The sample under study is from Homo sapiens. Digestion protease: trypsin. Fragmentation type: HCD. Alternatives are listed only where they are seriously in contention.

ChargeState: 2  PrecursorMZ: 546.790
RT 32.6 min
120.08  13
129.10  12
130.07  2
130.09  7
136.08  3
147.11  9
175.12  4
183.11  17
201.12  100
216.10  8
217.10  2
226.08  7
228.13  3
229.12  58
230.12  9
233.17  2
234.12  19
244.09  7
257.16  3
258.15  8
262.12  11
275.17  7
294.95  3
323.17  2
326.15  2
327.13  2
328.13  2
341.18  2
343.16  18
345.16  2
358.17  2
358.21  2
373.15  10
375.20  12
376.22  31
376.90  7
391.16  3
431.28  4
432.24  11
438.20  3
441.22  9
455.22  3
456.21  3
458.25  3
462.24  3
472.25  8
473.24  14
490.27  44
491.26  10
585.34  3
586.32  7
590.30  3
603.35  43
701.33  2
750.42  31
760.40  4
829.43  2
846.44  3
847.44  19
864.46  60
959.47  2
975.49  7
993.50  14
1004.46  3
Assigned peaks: 147.11 is y1 +K; 275.17 is y2 +Q; 376.22 is y3 +T; 490.27 is y4 +N; 603.35 is y5 +I; 750.42 is y6 +F; 864.46 is y7 +N; 993.50 is y8 +E; 229.12 is b2 +VE; 343.16 is b3 +N; 129.10 is y1-H2O; 130.09 is y1-NH3; 257.16 is y2-H2O; 258.15 is y2-NH3; 358.21 is y3-H2O; 472.25 is y4-H2O; 473.24 is y4-NH3; 585.34 is y5-H2O; 586.32 is y5-NH3; 847.44 is y7-NH3; 975.49 is y8-H2O; 201.12 is a2; 216.10 is internal-NT; 226.08 is internal-EN-H2O; 228.13 is internal-IN; 234.12 is internal-NF-CO; 244.09 is internal-EN; 262.12 is internal-NF; 373.15 is internal-ENF-H2O; 375.20 is internal-NFI; 391.16 is internal-ENF; 120.08 is imm F
Interpretation: VENFINTQK, confident, 99%
Cleavages seen: 8 of 8
Source protein: Protein FAM81B (FAM81B, Q96LP2)
Taxon: Homo sapiens
Stretches of unproven order: none